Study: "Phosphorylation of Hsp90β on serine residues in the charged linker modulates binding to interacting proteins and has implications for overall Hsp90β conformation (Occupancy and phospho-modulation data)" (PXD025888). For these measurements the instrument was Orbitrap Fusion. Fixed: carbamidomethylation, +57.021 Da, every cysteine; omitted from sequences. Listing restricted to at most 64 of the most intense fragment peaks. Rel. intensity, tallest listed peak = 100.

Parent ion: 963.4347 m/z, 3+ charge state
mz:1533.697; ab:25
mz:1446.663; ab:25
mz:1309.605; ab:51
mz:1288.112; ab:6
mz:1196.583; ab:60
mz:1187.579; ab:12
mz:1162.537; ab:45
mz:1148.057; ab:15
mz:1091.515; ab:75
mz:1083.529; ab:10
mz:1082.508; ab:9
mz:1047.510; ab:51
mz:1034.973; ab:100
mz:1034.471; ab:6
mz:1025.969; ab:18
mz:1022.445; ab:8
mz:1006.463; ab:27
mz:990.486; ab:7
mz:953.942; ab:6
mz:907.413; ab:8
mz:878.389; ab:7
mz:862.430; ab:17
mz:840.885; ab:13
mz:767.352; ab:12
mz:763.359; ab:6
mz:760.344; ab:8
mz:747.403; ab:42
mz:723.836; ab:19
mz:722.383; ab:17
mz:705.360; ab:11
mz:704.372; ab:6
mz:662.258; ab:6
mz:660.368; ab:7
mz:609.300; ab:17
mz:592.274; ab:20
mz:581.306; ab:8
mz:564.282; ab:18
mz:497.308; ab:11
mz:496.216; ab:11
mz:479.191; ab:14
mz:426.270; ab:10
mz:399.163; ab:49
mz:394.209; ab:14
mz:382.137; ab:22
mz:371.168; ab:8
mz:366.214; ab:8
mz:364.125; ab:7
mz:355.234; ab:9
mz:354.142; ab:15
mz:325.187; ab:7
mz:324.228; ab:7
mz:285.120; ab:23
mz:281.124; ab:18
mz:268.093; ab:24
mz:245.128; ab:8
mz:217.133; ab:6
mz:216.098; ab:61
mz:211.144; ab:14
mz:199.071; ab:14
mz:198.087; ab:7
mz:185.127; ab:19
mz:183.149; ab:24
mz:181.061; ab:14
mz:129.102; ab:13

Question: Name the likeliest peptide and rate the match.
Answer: SQS(ph)NPILGSPFFSHFDGQDSYAAAVR(+10)
Confidence: confident
Other possibilities: none

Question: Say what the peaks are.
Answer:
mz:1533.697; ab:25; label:y14+
mz:1446.663; ab:25; label:y13+
mz:1309.605; ab:51; label:y12+
mz:1288.112; ab:6; label:y24-H3PO4++
mz:1196.583; ab:60; label:y22++
mz:1187.579; ab:12; label:y22-H2O++
mz:1162.537; ab:45; label:y11+
mz:1148.057; ab:15; label:y21++
mz:1091.515; ab:75; label:y20++
mz:1083.529; ab:10; label:?
mz:1082.508; ab:9; label:y20-H2O++
mz:1047.510; ab:51; label:y10+
mz:1034.973; ab:100; label:y19++
mz:1034.471; ab:6; label:?
mz:1025.969; ab:18; label:y19-H2O++
mz:1022.445; ab:8; label:?
mz:1006.463; ab:27; label:y18++
mz:990.486; ab:7; label:y9+
mz:953.942; ab:6; label:y17-H2O++
mz:907.413; ab:8; label:?
mz:878.389; ab:7; label:?
mz:862.430; ab:17; label:y8+
mz:840.885; ab:13; label:y15++
mz:767.352; ab:12; label:y14++
mz:763.359; ab:6; label:int(PFFSHF)
mz:760.344; ab:8; label:?
mz:747.403; ab:42; label:y7+
mz:723.836; ab:19; label:y13++
mz:722.383; ab:17; label:b7-H3PO4+
mz:705.360; ab:11; label:?
mz:704.372; ab:6; label:?
mz:662.258; ab:6; label:?
mz:660.368; ab:7; label:y6+
mz:609.300; ab:17; label:b6-H3PO4+
mz:592.274; ab:20; label:?
mz:581.306; ab:8; label:?
mz:564.282; ab:18; label:?
mz:497.308; ab:11; label:y5+
mz:496.216; ab:11; label:b5-H3PO4+
mz:479.191; ab:14; label:?
mz:426.270; ab:10; label:y4+
mz:399.163; ab:49; label:b4-H3PO4+
mz:394.209; ab:14; label:?
mz:382.137; ab:22; label:?
mz:371.168; ab:8; label:?
mz:366.214; ab:8; label:?
mz:364.125; ab:7; label:?
mz:355.234; ab:9; label:y3+
mz:354.142; ab:15; label:?
mz:325.187; ab:7; label:int(NPI)
mz:324.228; ab:7; label:int(PIL)
mz:285.120; ab:23; label:b3-H3PO4+
mz:281.124; ab:18; label:?
mz:268.093; ab:24; label:?
mz:245.128; ab:8; label:int(PF)
mz:217.133; ab:6; label:int(PF-CO)
mz:216.098; ab:61; label:b2+
mz:211.144; ab:14; label:int(PI)
mz:199.071; ab:14; label:b2-NH3+
mz:198.087; ab:7; label:b2-H2O+
mz:185.127; ab:19; label:y1+
mz:183.149; ab:24; label:int(PI-CO)
mz:181.061; ab:14; label:?
mz:129.102; ab:13; label:?

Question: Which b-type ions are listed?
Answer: b2.